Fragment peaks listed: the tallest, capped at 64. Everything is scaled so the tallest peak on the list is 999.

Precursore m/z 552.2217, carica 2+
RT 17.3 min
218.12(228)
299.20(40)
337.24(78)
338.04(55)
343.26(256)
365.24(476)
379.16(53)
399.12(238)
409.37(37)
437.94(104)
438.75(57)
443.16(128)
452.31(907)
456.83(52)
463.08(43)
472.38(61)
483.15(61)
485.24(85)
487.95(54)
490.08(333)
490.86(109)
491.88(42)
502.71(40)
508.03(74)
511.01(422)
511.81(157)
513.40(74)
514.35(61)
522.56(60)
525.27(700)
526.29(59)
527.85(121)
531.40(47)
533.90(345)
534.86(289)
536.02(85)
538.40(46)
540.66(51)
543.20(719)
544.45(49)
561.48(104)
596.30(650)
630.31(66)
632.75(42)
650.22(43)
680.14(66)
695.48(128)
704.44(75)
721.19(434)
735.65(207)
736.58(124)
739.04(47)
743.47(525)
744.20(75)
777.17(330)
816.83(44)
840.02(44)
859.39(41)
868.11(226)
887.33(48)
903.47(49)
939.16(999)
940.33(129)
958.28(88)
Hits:
- EAC[Carbamidomethyl]M[Oxidation]AC[Carbamidomethyl]FAK [very strong]
Molecular formula: C44H70N12O15S3
Monoisotopic mass: 1102.4246 Da
Precursor mass error: +3.9 ppm
Intensity explained: 44%
Backbone bonds with an ion: 6 of 8
Protein: Dihydrolipoyl dehydrogenase (Q04933)
Organism: Trypanosoma brucei
Residues whose order the peaks leave open: E1-A2, A8-K9
Fragment annotation: 218.12 (y2+), 343.26 (b3-H2O+), 365.24 (y3+), 452.31 (y7++), 508.03 (b4+), 525.27 (y4+), 526.29 (y4+ isotope), 543.20 (prec-H2O++), 596.30 (y5+), 721.19 (b6-H2O+), 743.47 (y6+), 903.47 (y7+)

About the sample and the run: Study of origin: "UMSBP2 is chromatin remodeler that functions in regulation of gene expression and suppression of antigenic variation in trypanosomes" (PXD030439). The sample was sourced from Trypanosoma brucei. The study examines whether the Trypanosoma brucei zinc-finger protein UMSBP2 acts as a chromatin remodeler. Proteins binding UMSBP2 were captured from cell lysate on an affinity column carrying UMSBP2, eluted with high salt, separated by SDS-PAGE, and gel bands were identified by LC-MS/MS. Sample conditions: material: cell lysate; treatment: affinity pull-down with TbUMSBP2 bait; extract: high-salt eluate, SDS-PAGE gel band, tryptic digest. Digestion of the proteins employed trypsin. Spectra were acquired by CID fragmentation; the instrument was LTQ Orbitrap. MS2 resolution: low (0.5 m/z tolerance).